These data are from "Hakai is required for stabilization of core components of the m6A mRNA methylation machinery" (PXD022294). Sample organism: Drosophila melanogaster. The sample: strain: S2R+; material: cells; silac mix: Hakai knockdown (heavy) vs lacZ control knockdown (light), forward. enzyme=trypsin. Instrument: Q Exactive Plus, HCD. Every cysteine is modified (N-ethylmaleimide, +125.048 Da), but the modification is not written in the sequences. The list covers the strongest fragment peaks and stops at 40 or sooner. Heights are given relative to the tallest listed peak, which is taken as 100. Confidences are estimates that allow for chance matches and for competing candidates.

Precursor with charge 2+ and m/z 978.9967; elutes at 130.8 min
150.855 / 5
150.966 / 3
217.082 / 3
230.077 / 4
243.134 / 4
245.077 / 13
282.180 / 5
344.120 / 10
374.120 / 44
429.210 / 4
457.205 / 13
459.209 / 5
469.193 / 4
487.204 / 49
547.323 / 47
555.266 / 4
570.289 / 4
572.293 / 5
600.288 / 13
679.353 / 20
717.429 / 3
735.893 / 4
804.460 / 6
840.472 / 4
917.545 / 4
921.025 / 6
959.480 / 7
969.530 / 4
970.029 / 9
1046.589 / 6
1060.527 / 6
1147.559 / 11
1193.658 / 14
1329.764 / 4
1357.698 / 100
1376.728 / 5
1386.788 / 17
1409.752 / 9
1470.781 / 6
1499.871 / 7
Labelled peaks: 959.480 y8 | 1060.527 y9 | 1147.559 y10 | 1357.698 y12 | 679.353 y12++ | 1470.781 y13 | 735.893 y13++ | 245.077 b2 | 374.120 b3 | 487.204 b4 | 600.288 b5 | 469.193 b4-H2O | 217.082 a2 | 459.209 a4 | 572.293 a5 | 243.134 internal EL
Matches: {"DEELLPLSTGEELEQVR": 0.90}
PTMs: none
Formula: C83H137N21O33
Error: +5.1 ppm
Explained intensity: 60%
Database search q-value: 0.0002
Protein: Protein misato (mst, O01939)
Location: 94-110
Taxon: Drosophila melanogaster
Neutral mass: 1955.979 Da
Order not shown by the fragments: D1-E2, P6-L7, G10-R17